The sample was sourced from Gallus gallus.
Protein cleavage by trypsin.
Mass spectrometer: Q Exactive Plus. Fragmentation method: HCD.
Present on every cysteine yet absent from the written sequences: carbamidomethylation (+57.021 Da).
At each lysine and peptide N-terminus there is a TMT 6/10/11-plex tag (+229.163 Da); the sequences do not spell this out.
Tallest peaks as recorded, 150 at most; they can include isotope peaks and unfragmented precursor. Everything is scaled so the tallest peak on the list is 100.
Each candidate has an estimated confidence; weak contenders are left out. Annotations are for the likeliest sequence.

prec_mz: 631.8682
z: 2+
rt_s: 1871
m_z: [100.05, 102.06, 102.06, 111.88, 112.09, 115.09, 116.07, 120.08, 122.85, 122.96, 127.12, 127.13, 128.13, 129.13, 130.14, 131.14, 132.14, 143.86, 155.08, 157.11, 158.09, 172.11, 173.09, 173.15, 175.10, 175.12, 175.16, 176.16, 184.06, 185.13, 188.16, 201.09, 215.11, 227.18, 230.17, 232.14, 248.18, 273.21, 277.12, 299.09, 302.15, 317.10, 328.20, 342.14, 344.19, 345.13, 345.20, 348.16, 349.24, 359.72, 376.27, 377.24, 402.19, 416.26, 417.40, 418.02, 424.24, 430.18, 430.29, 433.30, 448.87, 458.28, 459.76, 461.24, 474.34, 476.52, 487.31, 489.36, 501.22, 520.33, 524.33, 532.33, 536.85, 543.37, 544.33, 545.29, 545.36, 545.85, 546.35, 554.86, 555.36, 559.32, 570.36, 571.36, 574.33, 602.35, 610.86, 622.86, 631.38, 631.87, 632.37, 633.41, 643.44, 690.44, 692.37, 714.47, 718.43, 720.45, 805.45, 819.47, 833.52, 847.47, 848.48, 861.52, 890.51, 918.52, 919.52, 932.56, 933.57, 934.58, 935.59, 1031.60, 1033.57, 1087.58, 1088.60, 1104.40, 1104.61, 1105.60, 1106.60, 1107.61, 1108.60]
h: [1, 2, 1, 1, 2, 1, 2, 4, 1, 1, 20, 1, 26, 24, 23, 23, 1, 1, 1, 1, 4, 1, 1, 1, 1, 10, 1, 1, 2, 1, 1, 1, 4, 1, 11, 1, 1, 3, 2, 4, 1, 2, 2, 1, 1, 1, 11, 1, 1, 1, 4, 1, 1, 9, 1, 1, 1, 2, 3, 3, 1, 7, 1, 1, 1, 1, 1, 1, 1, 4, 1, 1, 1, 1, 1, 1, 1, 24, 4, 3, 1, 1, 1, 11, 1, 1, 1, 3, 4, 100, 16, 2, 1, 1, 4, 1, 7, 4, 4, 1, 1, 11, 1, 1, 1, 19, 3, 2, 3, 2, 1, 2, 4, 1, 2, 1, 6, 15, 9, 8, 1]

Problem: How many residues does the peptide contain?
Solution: 9 amino acid residues.

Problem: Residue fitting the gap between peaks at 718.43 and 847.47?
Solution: The residue mass of glutamate (E) is 129.04, which matches the gap of 129.04.

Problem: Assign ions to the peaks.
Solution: {"102.06": "immonium E", "112.09": "immonium R-NH3", "120.08": "immonium F", "127.12": "tag reporter", "127.13": "tag reporter", "128.13": "tag reporter", "129.13": "tag reporter", "130.14": "tag reporter", "131.14": "tag reporter", "132.14": "tag reporter iso1", "157.11": "y1-H2O", "158.09": "y1-NH3", "173.09": "internal EA-CO", "175.12": "y1", "185.13": "internal AL", "201.09": "internal EA", "215.11": "y2-NH3", "227.18": "internal LL", "230.17": "whole tag", "232.14": "y2", "277.12": "internal FE", "328.20": "y3-NH3", "345.20": "b1", "348.16": "internal FEA", "416.26": "y4", "430.29": "a2", "458.28": "b2", "461.24": "internal LFEA", "543.37": "a3", "571.36": "b3", "622.86": "precursor-H2O^2+", "631.87": "precursor^2+", "632.37": "precursor^2+ iso1", "690.44": "a4", "692.37": "y6", "718.43": "b4", "805.45": "y7", "819.47": "a5", "847.47": "b5", "848.48": "b5 iso1", "1031.60": "b7"}

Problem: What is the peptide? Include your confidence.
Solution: DLLFEALGR [99%]